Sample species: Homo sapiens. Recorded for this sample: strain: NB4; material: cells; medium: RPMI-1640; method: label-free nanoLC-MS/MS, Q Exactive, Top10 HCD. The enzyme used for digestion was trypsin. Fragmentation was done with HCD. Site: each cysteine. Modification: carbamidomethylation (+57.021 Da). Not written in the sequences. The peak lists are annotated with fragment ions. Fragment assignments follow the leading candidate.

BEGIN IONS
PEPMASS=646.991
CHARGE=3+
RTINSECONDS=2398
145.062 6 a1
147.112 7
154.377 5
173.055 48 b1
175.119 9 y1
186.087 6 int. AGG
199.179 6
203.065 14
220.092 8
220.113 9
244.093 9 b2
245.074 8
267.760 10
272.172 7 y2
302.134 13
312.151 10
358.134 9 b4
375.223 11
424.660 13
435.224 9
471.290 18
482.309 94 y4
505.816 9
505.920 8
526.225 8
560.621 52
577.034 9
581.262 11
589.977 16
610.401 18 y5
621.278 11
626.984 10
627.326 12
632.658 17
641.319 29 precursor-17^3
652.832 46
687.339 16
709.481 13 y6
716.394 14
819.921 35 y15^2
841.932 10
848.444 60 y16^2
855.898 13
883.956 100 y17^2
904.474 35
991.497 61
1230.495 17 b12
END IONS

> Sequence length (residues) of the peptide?
It contains 18 residues.

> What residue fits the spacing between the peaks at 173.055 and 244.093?
The gap is 71.038, which matches alanine (A), residue mass 71.037.

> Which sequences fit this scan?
{"(+43.01)-EAGGASREENGEVKPLPR": "99%"}